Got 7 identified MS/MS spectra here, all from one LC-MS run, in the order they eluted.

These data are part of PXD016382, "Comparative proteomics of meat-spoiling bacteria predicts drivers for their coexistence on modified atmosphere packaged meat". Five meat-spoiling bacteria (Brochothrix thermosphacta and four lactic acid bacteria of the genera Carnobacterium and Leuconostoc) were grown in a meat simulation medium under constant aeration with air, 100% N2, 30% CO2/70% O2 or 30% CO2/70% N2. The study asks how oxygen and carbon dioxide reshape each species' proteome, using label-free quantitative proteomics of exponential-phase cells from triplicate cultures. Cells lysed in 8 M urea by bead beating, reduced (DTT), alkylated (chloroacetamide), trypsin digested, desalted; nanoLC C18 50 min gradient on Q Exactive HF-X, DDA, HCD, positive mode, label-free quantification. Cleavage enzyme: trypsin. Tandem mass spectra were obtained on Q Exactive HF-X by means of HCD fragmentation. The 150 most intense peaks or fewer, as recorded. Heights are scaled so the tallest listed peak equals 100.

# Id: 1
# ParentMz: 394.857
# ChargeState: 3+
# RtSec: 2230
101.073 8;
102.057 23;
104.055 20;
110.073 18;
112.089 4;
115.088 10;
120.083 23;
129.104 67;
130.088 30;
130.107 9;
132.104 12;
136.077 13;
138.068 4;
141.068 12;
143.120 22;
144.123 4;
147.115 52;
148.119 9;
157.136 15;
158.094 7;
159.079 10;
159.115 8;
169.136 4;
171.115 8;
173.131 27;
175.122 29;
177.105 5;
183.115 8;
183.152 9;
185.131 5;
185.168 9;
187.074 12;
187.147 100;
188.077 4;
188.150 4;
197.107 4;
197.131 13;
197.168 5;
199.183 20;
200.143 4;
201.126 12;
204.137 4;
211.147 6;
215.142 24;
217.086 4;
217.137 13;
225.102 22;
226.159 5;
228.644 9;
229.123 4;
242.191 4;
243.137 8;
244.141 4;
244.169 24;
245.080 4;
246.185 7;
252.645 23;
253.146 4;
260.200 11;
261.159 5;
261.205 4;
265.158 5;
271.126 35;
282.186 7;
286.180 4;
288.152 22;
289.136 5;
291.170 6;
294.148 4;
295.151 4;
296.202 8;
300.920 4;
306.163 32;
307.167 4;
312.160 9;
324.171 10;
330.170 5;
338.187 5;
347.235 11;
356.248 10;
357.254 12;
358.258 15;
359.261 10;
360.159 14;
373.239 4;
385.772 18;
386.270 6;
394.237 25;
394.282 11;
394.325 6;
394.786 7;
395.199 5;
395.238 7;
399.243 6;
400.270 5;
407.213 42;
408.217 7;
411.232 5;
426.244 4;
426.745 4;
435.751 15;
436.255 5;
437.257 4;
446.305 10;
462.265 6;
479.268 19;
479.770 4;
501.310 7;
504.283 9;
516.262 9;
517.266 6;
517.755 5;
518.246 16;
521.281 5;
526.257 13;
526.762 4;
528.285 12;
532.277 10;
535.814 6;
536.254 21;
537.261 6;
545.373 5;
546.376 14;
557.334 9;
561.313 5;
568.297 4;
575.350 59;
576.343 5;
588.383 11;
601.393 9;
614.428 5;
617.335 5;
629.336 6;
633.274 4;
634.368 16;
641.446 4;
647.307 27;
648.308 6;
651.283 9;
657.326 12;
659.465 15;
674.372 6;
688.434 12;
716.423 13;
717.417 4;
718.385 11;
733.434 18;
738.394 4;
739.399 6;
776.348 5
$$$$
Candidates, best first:
  MRPFDETMR: 0.99
Residues whose order the peaks leave open: P3-F4
Ion assignments: 102.057 is imm(E); 104.055 is imm(M); 112.089 is imm(R-NH3); 120.083 is imm(F); 158.094 is y1-NH3; 175.122 is y1; 271.126 is b2-NH3; 288.152 is b2; 289.136 is y2-NH3; 306.163 is y2; 307.167 is y2+i; 360.159 is int. PFD; 407.213 is y3; 408.217 is y3+i; 504.283 is a4; 516.262 is int. RPFD; 517.266 is int. RPFD+i; 517.755 is y8-NH3^2; 518.246 is y4-H2O; 526.257 is y8^2; 526.762 is y8^2+i; 532.277 is b4; 536.254 is y4; 537.261 is y4+i; 633.274 is y5-H2O; 647.307 is b5; 648.308 is b5+i; 651.283 is y5; 776.348 is b6

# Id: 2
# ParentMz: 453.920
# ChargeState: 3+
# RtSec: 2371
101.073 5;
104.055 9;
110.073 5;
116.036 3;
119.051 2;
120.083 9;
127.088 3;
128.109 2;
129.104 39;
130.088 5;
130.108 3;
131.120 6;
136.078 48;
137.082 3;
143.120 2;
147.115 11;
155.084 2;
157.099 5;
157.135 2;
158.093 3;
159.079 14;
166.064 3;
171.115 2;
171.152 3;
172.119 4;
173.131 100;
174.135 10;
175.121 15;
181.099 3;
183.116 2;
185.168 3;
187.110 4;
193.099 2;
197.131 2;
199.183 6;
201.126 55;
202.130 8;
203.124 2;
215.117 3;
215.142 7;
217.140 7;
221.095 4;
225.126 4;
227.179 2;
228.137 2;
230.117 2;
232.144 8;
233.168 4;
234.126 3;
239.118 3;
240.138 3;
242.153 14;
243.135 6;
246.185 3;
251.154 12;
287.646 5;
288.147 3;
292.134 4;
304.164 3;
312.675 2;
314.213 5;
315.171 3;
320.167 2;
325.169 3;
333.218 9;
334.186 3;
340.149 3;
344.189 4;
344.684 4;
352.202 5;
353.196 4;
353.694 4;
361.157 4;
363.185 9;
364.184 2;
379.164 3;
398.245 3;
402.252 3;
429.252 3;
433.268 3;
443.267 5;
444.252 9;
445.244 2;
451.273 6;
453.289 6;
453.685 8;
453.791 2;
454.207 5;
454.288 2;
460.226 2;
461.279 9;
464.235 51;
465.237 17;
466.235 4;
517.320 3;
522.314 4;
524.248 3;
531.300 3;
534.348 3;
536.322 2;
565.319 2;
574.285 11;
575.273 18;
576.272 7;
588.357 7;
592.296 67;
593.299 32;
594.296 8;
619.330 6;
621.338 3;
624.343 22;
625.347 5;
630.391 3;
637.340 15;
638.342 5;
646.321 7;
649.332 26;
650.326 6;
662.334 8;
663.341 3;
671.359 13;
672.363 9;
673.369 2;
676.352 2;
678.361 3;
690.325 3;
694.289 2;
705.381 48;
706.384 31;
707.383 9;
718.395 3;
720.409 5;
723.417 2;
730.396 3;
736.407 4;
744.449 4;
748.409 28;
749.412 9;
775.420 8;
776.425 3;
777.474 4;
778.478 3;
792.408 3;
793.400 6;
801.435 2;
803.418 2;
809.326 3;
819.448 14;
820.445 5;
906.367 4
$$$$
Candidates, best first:
  IHTVADVYQSVK: 0.99
Residues whose order the peaks leave open: I1-H2
Ion assignments: 101.073 is imm(Q); 110.073 is imm(H); 129.104 is y1-H2O; 130.088 is y1-NH3; 130.108 is y1-H2O+i; 136.078 is imm(Y); 137.082 is imm(Y)+i; 147.115 is y1; 246.185 is y2; 251.154 is b2; 304.164 is y5-NH3^2; 312.675 is y5^2; 315.171 is int. QSV; 333.218 is y3; 352.202 is b3; 361.157 is int. YQS-H2O; 379.164 is int. YQS; 443.267 is y4-H2O; 444.252 is y4-NH3; 451.273 is b4; 461.279 is y4; 522.314 is b5; 619.330 is b6-H2O; 624.343 is y5; 625.347 is y5+i; 637.340 is b6; 638.342 is b6+i; 718.395 is b7-H2O; 723.417 is y6; 736.407 is b7

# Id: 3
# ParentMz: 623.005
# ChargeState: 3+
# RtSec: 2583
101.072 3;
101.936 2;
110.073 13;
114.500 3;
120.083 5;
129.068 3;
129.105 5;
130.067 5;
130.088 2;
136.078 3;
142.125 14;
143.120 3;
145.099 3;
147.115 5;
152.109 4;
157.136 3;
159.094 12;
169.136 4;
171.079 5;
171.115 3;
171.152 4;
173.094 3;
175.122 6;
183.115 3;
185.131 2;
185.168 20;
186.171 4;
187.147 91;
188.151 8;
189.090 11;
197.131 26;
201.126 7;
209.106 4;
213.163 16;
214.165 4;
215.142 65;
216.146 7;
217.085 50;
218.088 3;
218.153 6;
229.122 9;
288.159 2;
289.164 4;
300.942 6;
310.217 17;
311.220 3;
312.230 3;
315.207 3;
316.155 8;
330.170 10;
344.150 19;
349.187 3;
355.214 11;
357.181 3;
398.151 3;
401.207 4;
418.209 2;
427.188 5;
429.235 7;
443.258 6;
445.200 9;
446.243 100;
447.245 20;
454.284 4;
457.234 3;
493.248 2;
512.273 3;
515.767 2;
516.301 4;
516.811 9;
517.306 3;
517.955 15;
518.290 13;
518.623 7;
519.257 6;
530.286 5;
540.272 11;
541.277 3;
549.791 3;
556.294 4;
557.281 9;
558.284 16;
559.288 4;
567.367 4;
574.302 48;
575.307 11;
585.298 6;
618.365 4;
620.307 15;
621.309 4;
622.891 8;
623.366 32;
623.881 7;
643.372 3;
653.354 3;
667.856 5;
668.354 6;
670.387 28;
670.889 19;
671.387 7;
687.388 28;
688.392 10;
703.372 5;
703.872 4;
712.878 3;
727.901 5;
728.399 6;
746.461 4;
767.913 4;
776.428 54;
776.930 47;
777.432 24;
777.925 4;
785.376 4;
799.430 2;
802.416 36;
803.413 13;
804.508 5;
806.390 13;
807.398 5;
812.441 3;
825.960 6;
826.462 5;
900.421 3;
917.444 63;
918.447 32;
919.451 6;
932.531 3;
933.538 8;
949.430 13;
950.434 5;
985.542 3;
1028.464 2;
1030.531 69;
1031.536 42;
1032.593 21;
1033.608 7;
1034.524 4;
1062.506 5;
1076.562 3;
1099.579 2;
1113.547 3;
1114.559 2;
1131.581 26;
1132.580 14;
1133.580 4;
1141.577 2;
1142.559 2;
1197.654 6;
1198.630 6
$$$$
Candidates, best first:
  TDVPDFRPGDTVIVHAK: 0.99
Residues whose order the peaks leave open: T1-D2, F6-G9, D10-V12
Ion assignments: 110.073 is imm(H); 120.083 is imm(F); 129.105 is y1-H2O; 130.088 is y1-NH3; 147.115 is y1; 189.090 is a2; 201.126 is y2-NH3; 217.085 is b2; 218.088 is b2+i; 218.153 is y2; 288.159 is a3; 316.155 is b3; 355.214 is y3; 454.284 is y4; 493.248 is b9^2; 517.955 is y14^3; 518.290 is y14^3+i; 518.623 is y14^3+2i; 567.367 is y5; 670.387 is y12^2; 670.889 is y12^2+i; 671.387 is y12^2+2i; 727.901 is y13^2; 728.399 is y13^2+i; 767.913 is y14-NH3^2; 776.428 is y14^2; 776.930 is y14^2+i; 777.432 is y14^2+2i; 825.960 is y15^2; 826.462 is y15^2+i

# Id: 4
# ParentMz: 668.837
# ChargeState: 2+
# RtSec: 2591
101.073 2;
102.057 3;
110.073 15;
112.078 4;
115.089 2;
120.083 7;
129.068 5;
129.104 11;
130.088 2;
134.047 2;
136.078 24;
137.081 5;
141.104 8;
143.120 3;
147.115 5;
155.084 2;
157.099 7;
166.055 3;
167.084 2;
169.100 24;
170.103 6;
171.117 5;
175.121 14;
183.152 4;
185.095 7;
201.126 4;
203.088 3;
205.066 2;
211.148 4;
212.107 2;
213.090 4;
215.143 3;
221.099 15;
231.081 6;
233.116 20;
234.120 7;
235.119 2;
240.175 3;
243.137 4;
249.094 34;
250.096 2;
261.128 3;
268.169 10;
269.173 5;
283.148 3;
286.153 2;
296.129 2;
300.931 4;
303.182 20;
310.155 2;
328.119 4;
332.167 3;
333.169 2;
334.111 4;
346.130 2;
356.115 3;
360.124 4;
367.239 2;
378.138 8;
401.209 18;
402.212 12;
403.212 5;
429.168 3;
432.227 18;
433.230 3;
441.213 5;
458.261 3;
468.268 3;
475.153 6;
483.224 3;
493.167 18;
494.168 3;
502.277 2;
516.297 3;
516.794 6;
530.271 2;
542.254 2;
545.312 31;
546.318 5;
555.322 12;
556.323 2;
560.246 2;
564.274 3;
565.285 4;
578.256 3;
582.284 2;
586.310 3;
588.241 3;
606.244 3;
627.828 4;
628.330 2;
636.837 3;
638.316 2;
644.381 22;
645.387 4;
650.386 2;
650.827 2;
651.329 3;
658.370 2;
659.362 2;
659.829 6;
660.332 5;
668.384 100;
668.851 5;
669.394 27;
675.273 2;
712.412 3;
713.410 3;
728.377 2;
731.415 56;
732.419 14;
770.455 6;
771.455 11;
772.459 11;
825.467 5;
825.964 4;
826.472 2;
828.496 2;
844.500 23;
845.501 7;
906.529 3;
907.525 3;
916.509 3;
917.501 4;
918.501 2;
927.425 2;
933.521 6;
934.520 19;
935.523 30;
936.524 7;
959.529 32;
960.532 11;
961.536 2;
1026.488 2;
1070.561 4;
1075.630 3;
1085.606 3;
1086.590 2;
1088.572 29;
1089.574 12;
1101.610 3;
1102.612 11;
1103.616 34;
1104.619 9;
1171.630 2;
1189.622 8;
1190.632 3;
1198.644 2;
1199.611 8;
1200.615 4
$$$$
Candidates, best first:
  M(+15.99)TEDLSVLEQR: 0.99
Residues whose order the peaks leave open: none
Ion assignments: 101.073 is imm(Q); 102.057 is imm(E); 175.121 is y1; 185.095 is b2-CH4SO; 201.126 is int. LS; 215.143 is int. LE-CO; 221.099 is a2; 231.081 is b2-H2O; 243.137 is int. LE; 249.094 is b2; 250.096 is b2+i; 286.153 is y2-NH3; 303.182 is y2; 328.119 is int. TED-H2O; 346.130 is int. TED; 360.124 is b3-H2O; 378.138 is b3; 429.168 is b4-CH4SO; 432.227 is y3; 433.230 is y3+i; 475.153 is b4-H2O; 493.167 is b4; 494.168 is b4+i; 542.254 is b5-CH4SO; 545.312 is y4; 546.318 is y4+i; 586.310 is y10-H2O^2; 588.241 is b5-H2O; 636.837 is p-CH4SO^2; 644.381 is y5; 645.387 is y5+i; 659.829 is p-H2O^2; 660.332 is p-H2O^2+i; 675.273 is b6-H2O; 731.415 is y6; 732.419 is y6+i; 844.500 is y7; 845.501 is y7+i; 959.529 is y8; 960.532 is y8+i; 961.536 is y8+2i; 1070.561 is y9-H2O; 1088.572 is y9; 1089.574 is y9+i; 1189.622 is y10; 1190.632 is y10+i

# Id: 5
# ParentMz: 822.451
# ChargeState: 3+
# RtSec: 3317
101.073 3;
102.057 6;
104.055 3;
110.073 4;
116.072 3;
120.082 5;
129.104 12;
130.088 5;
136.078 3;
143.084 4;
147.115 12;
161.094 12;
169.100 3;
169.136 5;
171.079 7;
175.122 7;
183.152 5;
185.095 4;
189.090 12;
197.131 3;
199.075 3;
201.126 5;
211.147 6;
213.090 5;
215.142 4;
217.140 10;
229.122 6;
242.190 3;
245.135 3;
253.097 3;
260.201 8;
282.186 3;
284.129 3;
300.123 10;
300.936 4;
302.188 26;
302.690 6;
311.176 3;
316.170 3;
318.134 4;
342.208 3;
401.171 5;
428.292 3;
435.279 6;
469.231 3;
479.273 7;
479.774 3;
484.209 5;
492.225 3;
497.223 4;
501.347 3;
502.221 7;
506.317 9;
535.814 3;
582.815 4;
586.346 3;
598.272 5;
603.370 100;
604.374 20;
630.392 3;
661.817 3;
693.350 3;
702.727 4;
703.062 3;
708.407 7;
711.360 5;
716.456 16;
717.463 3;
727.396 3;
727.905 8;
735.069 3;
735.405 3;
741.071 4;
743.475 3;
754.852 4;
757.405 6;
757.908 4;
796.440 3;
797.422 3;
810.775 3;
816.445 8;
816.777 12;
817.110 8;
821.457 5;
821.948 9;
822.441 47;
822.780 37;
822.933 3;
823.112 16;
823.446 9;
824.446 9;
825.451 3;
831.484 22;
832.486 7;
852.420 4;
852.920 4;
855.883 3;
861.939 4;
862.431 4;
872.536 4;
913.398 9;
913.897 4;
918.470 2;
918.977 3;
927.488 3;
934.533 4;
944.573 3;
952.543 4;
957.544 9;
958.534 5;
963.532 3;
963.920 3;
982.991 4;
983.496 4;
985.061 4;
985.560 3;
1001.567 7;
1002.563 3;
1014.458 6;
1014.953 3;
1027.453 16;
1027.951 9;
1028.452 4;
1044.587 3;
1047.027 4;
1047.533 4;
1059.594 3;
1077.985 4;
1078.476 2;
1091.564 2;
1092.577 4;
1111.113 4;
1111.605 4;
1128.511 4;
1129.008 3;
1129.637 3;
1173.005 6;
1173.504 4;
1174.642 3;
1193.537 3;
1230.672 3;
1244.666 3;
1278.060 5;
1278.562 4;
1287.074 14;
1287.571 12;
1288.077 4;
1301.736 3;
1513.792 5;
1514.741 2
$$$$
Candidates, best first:
  MIDHTLLKPDATQEEIEQLIK: 0.99
Residues whose order the peaks leave open: M1-I2, P9-D10
Ion assignments: 101.073 is imm(Q); 102.057 is imm(E); 104.055 is imm(M); 110.073 is imm(H); 129.104 is y1-H2O; 130.088 is y1-NH3; 147.115 is y1; 217.140 is a2; 242.190 is y2-H2O; 245.135 is b2; 260.201 is y2; 284.129 is int. PDA; 469.231 is a4; 497.223 is b4; 501.347 is y4; 582.815 is b10^2; 598.272 is b5; 630.392 is y5; 693.350 is b6-H2O; 702.727 is y18^3; 703.062 is y18^3+i; 711.360 is b6; 741.071 is y19^3; 743.475 is y6; 757.405 is y13^2; 757.908 is y13^2+i; 797.422 is b14^2; 816.445 is p-H2O^3; 816.777 is p-H2O^3+i; 817.110 is p-H2O^3+2i; 824.446 is b7; 825.451 is b7+i; 861.939 is b15^2; 918.470 is b16^2; 918.977 is b16^2+i; 934.533 is y16^2; 952.543 is b8; 982.991 is b17^2; 983.496 is b17^2+i; 985.061 is y17^2; 985.560 is y17^2+i; 1001.567 is y8; 1002.563 is y8+i; 1044.587 is y18-H2O^2; 1047.027 is b18^2; 1047.533 is b18^2+i; 1111.113 is y19^2; 1111.605 is y19^2+i; 1129.637 is y9; 1230.672 is y10; 1513.792 is y13

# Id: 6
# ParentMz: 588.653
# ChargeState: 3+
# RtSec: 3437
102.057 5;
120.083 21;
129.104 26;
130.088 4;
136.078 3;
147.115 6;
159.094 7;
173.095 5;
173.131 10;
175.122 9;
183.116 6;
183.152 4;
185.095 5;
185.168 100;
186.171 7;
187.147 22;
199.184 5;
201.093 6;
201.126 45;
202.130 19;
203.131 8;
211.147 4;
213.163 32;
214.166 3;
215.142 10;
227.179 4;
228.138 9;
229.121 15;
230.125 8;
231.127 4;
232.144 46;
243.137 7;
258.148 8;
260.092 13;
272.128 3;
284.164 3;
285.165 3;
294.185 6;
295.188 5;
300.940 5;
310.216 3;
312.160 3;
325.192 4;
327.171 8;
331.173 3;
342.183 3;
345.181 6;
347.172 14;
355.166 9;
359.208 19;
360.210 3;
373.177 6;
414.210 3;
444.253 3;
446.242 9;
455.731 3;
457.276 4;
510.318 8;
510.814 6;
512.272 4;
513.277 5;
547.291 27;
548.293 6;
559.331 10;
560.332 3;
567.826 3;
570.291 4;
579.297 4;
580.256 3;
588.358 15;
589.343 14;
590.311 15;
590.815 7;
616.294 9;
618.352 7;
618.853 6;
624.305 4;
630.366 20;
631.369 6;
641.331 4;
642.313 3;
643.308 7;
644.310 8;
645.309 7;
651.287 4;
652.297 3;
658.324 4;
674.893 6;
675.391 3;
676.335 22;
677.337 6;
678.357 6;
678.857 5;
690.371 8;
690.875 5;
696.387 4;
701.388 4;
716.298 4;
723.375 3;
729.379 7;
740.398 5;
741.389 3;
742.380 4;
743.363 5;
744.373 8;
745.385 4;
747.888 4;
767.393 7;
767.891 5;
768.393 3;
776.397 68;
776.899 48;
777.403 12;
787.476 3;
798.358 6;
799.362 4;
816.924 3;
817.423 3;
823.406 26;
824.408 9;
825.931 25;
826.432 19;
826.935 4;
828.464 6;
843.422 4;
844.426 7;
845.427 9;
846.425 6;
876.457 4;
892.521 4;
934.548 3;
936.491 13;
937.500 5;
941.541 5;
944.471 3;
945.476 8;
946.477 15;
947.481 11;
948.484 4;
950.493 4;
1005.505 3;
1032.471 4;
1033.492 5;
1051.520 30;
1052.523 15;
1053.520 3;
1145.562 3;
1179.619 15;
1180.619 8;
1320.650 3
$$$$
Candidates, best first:
  IVGDSIKDIFETVDGR: 0.99
Residues whose order the peaks leave open: S5-I6
Ion assignments: 102.057 is imm(E); 120.083 is imm(F); 173.131 is int. SI-CO; 175.122 is y1; 183.116 is int. SI-H2O; 185.168 is a2; 186.171 is a2+i; 201.126 is int. SI; 213.163 is b2; 214.166 is b2+i; 229.121 is int. DI; 232.144 is y2; 260.092 is int. GDS; 272.128 is int. VGD; 347.172 is y3; 373.177 is int. GDSI; 444.253 is int. DSIK; 446.242 is y4; 547.291 is y5; 548.293 is y5+i; 590.311 is y10^2; 590.815 is y10^2+i; 658.324 is y6-H2O; 676.335 is y6; 677.337 is y6+i; 690.371 is y12^2; 690.875 is y12^2+i; 747.888 is y13^2; 767.393 is y14-H2O^2; 767.891 is y14-H2O^2+i; 768.393 is y14-H2O^2+2i; 776.397 is y14^2; 776.899 is y14^2+i; 777.403 is y14^2+2i; 816.924 is y15-H2O^2; 817.423 is y15-H2O^2+i; 823.406 is y7; 824.408 is y7+i; 825.931 is y15^2; 826.432 is y15^2+i; 826.935 is y15^2+2i; 828.464 is b8; 936.491 is y8; 937.500 is y8+i; 941.541 is b9; 1051.520 is y9; 1052.523 is y9+i; 1053.520 is y9+2i; 1179.619 is y10; 1180.619 is y10+i

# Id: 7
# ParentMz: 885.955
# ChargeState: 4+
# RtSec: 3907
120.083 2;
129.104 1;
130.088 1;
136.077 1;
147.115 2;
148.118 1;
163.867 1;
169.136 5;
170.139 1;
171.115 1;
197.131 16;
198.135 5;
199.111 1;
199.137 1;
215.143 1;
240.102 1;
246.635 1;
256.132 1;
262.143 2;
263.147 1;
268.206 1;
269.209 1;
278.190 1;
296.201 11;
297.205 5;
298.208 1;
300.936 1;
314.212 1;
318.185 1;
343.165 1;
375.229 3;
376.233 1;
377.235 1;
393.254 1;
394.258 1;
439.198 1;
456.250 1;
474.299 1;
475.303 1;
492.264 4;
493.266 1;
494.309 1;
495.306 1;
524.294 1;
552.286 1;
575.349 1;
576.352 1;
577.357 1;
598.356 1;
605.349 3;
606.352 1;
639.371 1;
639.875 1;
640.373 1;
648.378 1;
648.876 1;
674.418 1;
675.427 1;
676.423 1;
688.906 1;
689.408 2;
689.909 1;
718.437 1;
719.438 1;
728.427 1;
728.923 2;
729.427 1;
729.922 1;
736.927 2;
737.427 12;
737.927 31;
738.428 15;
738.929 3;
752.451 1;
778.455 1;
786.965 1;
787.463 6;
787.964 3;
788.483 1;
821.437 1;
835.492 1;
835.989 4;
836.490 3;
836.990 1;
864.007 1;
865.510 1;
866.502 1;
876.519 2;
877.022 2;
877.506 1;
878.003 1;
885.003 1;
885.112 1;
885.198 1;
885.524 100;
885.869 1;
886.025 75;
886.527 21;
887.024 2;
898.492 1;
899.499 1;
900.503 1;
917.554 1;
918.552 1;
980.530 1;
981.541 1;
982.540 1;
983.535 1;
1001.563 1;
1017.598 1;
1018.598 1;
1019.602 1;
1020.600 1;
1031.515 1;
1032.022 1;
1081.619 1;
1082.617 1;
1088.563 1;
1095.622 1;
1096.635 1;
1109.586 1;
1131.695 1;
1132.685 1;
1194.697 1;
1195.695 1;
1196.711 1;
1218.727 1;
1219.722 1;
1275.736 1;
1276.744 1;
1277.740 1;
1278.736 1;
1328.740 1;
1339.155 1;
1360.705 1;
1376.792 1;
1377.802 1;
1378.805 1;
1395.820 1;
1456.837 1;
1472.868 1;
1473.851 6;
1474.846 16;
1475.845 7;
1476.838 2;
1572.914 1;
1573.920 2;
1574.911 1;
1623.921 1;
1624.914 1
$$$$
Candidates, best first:
  LGFYAPTAGQEASQLATHFALEQEDFILPGYR: 0.90
Residues whose order the peaks leave open: L1-G2, Y4-A5, P6-A8, G9-A20, L21-Q23, P29-R32
Ion assignments: 120.083 is imm(F); 136.077 is imm(Y); 171.115 is b2; 246.635 is y4^2; 318.185 is b3; 492.264 is y4; 493.266 is y4+i; 524.294 is a5; 552.286 is b5; 605.349 is y5; 606.352 is y5+i; 718.437 is y6; 719.438 is y6+i; 821.437 is b8; 865.510 is y7; 980.530 is y8; 1031.515 is b20^2; 1032.022 is b20^2+i; 1109.586 is y9; 1360.705 is y24^2
Probably mixed in: VPVPTGSLTELVTVLDK/2 at m/z 884.52, with 147.115 is y1; 197.131 is b2; 262.143 is y2; 296.201 is b3; 375.229 is y3; 393.254 is b4; 474.299 is y4; 575.349 is y5; 674.418 is y6; 981.541 is b10; 1017.598 is y9